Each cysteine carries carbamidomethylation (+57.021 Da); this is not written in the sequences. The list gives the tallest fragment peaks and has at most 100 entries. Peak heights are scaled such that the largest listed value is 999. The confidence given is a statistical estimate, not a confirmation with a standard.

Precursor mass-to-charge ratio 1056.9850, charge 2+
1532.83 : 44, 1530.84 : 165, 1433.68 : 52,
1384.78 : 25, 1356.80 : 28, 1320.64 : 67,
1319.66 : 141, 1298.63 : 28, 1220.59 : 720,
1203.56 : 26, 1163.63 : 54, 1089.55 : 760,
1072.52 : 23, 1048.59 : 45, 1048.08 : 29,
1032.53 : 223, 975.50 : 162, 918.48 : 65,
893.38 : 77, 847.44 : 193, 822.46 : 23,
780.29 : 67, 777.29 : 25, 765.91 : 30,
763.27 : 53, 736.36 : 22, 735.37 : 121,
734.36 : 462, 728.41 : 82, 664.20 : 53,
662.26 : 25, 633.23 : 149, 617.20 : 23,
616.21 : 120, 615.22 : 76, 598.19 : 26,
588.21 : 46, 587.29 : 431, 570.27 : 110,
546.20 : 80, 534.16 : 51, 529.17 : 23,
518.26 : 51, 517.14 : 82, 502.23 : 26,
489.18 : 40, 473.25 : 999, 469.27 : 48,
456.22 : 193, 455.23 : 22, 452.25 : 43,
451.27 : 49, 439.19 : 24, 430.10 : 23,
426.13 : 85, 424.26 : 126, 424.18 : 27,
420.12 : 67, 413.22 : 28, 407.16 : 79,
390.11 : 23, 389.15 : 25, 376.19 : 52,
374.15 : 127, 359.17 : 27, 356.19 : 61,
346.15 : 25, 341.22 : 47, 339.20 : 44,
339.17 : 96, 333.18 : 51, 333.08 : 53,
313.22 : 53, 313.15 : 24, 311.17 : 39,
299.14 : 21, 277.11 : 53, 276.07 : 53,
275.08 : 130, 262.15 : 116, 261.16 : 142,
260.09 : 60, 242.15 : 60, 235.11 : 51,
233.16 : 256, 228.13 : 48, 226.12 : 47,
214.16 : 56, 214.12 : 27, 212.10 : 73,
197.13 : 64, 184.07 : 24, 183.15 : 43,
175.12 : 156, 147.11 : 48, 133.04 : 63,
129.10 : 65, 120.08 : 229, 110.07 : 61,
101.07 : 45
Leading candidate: IFSGDCNVMGGGAIFNPNSR
Probability correct: 99%
Molecular formula: C89H137N27O29S2 | Calculated monoisotopic mass: 2111.9517 Da | Bond coverage: 15 of 19 | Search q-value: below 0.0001 | Taxon: Neurospora crassa | Residues the ladder does not order: I1-F2, S3-C6
Assigned peaks: 120.08 immonium F | 133.04 immonium C(cam) | 175.12 y1 | 212.10 internal NP | 214.12 internal NV | 233.16 a2 | 235.11 internal FS | 242.15 internal GAI | 260.09 internal SGD | 261.16 b2 | 262.15 y2 | 275.08 internal CN | 276.07 internal DC | 299.14 internal PNS | 333.08 internal GDC | 359.17 y3-NH3 | 374.15 internal CNV | 376.19 y3 | 390.11 internal DCN | 407.16 internal FSGD | 420.12 internal SGDC | 455.23 y4-H2O | 456.22 y4-NH3 | 473.25 y4 | 502.23 b5-H2O | 570.27 y5-NH3 | 587.29 y5 | 662.26 b6-H2O | 734.36 y6 | 777.29 b7-NH3 | 847.44 y7 | 893.38 b8 | 918.48 y8 | 975.50 y9 | 1032.53 y10 | 1072.52 y11-NH3 | 1089.55 y11 | 1203.56 y12-NH3 | 1220.59 y12 | 1319.66 y13 | 1433.68 y14

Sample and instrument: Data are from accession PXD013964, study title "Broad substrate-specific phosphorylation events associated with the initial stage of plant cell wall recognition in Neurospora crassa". This one is from Neurospora crassa. Digestion of the proteins employed trypsin. The mass spectrometer was Q Exactive.